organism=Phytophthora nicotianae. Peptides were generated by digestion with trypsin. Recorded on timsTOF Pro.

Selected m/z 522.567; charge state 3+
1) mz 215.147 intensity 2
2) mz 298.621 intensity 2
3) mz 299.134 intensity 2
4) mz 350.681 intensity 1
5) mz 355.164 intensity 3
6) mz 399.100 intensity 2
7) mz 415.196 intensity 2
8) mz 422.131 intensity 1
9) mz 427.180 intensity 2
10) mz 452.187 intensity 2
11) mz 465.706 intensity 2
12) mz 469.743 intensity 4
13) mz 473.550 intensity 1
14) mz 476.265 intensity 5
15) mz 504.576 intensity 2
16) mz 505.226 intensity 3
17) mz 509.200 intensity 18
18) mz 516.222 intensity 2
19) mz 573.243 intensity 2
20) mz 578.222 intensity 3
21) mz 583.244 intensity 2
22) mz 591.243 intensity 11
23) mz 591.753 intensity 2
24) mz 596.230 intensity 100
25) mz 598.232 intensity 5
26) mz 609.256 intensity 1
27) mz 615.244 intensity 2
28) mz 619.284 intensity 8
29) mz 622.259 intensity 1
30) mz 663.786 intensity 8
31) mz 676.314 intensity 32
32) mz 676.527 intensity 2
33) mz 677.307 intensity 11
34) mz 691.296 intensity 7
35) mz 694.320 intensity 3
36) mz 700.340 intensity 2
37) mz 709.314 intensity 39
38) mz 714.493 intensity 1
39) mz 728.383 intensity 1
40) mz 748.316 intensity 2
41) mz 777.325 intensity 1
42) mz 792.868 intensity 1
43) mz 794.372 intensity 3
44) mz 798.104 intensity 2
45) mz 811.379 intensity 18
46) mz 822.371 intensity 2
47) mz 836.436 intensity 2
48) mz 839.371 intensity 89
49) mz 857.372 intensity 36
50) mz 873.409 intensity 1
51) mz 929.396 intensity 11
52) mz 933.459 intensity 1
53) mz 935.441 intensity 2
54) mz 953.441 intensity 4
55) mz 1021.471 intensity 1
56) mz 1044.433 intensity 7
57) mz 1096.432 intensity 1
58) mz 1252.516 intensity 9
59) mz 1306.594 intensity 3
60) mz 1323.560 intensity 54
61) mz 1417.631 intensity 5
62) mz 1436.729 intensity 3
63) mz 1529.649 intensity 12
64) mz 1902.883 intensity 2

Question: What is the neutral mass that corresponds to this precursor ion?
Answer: 1564.679 Da, where the mass equals 3 times (m/z − 1.00728).

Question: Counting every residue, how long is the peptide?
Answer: It contains 13 residues.

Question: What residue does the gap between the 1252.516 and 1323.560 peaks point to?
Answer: The match is alanine (A): gap 71.044, residue mass 71.037.

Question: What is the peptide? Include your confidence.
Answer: ELAAHDGYLSC(cam)C(cam)R(me) - probable, 90%

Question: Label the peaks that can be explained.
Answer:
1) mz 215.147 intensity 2 none
2) mz 298.621 intensity 2 y4++
3) mz 299.134 intensity 2 none
4) mz 350.681 intensity 1 none
5) mz 355.164 intensity 3 y5++
6) mz 399.100 intensity 2 none
7) mz 415.196 intensity 2 none
8) mz 422.131 intensity 1 none
9) mz 427.180 intensity 2 none
10) mz 452.187 intensity 2 none
11) mz 465.706 intensity 2 none
12) mz 469.743 intensity 4 none
13) mz 473.550 intensity 1 none
14) mz 476.265 intensity 5 none
15) mz 504.576 intensity 2 none
16) mz 505.226 intensity 3 none
17) mz 509.200 intensity 18 y3
18) mz 516.222 intensity 2 none
19) mz 573.243 intensity 2 none
20) mz 578.222 intensity 3 y4-H2O
21) mz 583.244 intensity 2 none
22) mz 591.243 intensity 11 y9++
23) mz 591.753 intensity 2 none
24) mz 596.230 intensity 100 y4
25) mz 598.232 intensity 5 none
26) mz 609.256 intensity 1 b11++
27) mz 615.244 intensity 2 none
28) mz 619.284 intensity 8 b6-H2O
29) mz 622.259 intensity 1 none
30) mz 663.786 intensity 8 none
31) mz 676.314 intensity 32 b7-H2O
32) mz 676.527 intensity 2 none
33) mz 677.307 intensity 11 none
34) mz 691.296 intensity 7 y5-H2O
35) mz 694.320 intensity 3 b7
36) mz 700.340 intensity 2 none
37) mz 709.314 intensity 39 y5
38) mz 714.493 intensity 1 none
39) mz 728.383 intensity 1 none
40) mz 748.316 intensity 2 none
41) mz 777.325 intensity 1 none
42) mz 792.868 intensity 1 none
43) mz 794.372 intensity 3 none
44) mz 798.104 intensity 2 none
45) mz 811.379 intensity 18 none
46) mz 822.371 intensity 2 none
47) mz 836.436 intensity 2 none
48) mz 839.371 intensity 89 b8-H2O
49) mz 857.372 intensity 36 b8
50) mz 873.409 intensity 1 none
51) mz 929.396 intensity 11 y7
52) mz 933.459 intensity 1 none
53) mz 935.441 intensity 2 none
54) mz 953.441 intensity 4 none
55) mz 1021.471 intensity 1 none
56) mz 1044.433 intensity 7 y8
57) mz 1096.432 intensity 1 none
58) mz 1252.516 intensity 9 y10
59) mz 1306.594 intensity 3 none
60) mz 1323.560 intensity 54 y11
61) mz 1417.631 intensity 5 none
62) mz 1436.729 intensity 3 none
63) mz 1529.649 intensity 12 none
64) mz 1902.883 intensity 2 none

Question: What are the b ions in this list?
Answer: b7, b8 and b11.

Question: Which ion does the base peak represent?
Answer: The ion observed at m/z 596.230 is y4. It represents the last 4 residues (SCCR), charge 1+.